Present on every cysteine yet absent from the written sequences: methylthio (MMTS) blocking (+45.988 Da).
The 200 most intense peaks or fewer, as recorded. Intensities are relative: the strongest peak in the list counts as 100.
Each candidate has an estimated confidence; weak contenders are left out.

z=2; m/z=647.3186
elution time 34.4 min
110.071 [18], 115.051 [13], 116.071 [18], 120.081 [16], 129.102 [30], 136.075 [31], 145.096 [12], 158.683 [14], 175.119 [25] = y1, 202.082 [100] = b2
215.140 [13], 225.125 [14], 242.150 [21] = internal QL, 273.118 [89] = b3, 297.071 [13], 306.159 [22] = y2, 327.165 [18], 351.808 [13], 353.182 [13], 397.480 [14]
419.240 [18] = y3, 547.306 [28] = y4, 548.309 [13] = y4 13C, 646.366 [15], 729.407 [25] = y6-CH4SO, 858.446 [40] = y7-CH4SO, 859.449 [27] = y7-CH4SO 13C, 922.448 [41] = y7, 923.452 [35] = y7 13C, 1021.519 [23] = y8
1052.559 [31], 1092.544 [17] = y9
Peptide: SNAVEM(+15.99)VQLMR
Probability correct: 99%
Modified residues: oxidation on M6
Molecular formula: C52H92N16O18S2
Calculated mass: 1292.6217 Da
Share of listed intensity explained: 64%
Cleavages seen: 7 of 10
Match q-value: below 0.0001
Measured neutral mass: 1292.623 Da

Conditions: Species sampled: Diaphorina citri. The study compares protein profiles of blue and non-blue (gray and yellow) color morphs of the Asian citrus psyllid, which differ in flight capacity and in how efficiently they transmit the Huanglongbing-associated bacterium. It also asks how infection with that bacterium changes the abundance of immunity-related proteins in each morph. Proteolysis: trypsin. Mass spectrometer: Q Exactive.